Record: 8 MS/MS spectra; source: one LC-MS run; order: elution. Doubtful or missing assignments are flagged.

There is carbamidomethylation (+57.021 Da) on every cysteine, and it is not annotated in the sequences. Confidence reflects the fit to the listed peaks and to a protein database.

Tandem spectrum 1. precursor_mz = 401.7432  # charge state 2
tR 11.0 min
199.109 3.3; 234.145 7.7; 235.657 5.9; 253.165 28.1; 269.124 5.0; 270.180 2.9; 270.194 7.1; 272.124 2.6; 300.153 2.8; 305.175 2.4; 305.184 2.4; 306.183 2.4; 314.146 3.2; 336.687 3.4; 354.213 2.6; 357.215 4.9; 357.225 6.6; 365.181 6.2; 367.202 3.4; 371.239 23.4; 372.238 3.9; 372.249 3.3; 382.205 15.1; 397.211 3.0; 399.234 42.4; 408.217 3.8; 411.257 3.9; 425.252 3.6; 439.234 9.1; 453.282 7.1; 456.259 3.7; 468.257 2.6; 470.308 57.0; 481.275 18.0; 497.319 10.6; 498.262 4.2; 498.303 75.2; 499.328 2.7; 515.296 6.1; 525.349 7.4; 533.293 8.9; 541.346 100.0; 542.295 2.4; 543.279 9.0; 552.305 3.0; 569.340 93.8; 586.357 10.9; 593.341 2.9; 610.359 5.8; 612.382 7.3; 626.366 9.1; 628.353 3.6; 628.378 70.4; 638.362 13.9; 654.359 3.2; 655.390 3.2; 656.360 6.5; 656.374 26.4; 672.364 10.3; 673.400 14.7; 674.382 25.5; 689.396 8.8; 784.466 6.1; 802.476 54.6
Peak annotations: no assignments
Peptide: no reliable match

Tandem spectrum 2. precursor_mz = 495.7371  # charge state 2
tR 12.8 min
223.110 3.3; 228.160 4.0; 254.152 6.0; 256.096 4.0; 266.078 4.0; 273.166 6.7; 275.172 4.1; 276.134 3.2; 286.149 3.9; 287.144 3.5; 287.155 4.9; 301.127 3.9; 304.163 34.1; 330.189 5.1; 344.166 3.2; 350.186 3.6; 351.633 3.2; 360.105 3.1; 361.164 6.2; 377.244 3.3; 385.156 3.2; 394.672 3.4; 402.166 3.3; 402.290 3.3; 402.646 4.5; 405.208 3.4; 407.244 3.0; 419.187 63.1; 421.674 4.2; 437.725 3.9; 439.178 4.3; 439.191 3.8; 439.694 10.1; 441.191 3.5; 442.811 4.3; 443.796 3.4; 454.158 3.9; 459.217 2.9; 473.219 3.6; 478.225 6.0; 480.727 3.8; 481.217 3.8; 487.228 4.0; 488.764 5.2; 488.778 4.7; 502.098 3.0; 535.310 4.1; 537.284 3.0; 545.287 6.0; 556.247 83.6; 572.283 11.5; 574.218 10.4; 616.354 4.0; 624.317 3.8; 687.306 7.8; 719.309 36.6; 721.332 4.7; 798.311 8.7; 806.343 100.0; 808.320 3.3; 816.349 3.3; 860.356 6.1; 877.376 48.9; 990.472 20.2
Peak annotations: no assignments
Peptide: unidentified

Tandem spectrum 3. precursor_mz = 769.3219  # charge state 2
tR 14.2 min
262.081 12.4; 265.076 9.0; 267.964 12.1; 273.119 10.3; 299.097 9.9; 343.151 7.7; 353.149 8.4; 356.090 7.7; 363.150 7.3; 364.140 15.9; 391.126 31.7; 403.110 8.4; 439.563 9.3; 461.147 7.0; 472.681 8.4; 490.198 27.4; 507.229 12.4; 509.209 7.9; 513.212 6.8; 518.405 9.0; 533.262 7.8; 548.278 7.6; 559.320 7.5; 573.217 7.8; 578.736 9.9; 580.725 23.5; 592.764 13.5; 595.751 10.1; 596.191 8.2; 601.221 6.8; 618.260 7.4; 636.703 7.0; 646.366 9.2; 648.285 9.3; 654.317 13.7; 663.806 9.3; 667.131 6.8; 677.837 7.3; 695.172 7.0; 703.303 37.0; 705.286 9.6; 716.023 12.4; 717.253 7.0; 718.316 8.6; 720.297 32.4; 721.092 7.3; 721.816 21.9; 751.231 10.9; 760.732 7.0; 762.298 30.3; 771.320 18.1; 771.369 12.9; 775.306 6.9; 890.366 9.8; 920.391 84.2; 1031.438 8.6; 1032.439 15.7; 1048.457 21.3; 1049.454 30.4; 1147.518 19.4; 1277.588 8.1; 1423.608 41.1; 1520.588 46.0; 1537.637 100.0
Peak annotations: no assignments
Peptide: unidentified

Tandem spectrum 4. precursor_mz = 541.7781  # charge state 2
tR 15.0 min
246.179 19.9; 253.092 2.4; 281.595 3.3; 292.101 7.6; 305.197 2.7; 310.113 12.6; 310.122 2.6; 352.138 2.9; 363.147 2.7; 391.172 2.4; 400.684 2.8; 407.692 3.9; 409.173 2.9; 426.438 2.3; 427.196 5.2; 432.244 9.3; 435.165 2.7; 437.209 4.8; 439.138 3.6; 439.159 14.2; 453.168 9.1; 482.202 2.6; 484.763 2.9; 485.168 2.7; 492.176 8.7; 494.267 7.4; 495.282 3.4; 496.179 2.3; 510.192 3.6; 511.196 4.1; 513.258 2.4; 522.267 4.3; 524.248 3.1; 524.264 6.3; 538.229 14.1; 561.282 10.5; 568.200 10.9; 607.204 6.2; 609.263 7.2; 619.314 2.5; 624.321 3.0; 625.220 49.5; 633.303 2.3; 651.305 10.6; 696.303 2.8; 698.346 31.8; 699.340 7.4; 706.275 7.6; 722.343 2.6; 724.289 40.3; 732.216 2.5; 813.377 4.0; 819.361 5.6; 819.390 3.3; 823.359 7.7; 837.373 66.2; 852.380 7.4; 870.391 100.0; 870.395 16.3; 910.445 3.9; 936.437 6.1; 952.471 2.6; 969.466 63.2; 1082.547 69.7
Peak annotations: no assignments
Peptide: no reliable match

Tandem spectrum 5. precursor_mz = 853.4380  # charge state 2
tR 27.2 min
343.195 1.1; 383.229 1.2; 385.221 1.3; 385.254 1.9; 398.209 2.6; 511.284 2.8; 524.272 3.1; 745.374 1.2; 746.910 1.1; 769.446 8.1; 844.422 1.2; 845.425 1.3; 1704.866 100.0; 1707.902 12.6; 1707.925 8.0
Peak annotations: no assignments
Peptide: unassigned

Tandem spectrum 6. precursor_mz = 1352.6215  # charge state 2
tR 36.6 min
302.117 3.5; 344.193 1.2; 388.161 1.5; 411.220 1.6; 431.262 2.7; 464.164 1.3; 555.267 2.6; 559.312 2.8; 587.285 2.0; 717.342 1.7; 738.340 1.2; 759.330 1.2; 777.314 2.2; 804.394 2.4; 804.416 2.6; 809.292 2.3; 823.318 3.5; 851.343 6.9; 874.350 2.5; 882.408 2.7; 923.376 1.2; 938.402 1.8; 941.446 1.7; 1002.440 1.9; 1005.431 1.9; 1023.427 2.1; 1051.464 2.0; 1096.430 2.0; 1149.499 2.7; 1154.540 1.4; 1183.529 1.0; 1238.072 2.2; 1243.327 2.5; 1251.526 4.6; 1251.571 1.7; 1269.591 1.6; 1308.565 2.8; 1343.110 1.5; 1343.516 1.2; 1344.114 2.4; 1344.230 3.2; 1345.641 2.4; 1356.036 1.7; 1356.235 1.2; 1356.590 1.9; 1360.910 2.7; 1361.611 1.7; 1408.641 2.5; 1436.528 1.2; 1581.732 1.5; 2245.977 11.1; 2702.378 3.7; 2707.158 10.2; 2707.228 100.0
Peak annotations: no assignments
Peptide: no peptide assigned

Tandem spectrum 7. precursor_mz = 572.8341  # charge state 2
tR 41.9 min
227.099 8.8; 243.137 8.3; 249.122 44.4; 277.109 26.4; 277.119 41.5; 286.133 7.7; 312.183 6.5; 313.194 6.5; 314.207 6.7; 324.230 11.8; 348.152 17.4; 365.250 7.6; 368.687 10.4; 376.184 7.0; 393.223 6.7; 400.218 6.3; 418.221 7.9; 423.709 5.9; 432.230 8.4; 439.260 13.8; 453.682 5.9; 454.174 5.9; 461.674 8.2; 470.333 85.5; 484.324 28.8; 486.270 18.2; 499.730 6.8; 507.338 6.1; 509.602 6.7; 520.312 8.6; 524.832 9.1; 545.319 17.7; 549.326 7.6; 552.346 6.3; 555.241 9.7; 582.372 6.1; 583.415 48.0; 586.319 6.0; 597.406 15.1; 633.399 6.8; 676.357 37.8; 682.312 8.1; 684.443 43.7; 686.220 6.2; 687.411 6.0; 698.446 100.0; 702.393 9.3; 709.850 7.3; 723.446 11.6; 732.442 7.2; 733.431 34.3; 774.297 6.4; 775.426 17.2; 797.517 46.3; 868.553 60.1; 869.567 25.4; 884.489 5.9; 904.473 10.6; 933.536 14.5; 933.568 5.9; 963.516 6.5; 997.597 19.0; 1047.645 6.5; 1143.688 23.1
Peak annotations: no assignments
Peptide: none found

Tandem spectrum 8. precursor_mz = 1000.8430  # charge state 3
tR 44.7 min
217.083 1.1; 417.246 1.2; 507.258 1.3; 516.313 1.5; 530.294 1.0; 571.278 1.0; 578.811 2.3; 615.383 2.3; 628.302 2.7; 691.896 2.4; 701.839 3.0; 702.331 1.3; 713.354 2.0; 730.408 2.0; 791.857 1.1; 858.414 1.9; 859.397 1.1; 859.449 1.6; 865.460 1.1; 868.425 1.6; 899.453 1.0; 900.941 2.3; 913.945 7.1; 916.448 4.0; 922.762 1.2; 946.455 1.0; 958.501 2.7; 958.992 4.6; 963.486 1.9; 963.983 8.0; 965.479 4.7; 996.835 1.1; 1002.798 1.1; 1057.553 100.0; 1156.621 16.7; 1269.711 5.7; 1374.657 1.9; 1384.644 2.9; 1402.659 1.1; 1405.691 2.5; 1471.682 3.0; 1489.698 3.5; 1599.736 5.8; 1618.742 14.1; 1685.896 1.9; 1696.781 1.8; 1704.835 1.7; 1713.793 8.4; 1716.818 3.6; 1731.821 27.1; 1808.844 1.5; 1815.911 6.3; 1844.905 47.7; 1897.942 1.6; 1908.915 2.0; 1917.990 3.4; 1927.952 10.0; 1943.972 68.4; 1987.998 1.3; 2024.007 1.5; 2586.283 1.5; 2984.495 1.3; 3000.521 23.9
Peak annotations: y3 = 417.246 | y4 = 516.313 | y5 = 615.383 | b5 = 571.278 | b15(2+) = 859.397 | b17(2+) = 965.479 | p = 3000.521
Peptide: EQAKNQGLEENFSEILVPTEEVVEIR (weak, 60%); alternatively other (weak, 40%)

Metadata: The origin of the sample is Caulobacter vibrioides NA1000. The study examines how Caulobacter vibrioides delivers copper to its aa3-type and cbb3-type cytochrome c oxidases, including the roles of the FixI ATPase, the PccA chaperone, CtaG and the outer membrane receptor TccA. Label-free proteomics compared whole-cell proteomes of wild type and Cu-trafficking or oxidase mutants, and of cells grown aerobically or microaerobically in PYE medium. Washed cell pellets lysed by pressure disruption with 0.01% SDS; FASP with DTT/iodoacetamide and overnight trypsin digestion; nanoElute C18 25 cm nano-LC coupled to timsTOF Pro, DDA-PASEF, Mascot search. Sample details: strain: NA1000; material: whole cells. enzyme=trypsin. Spectra from timsTOF Pro.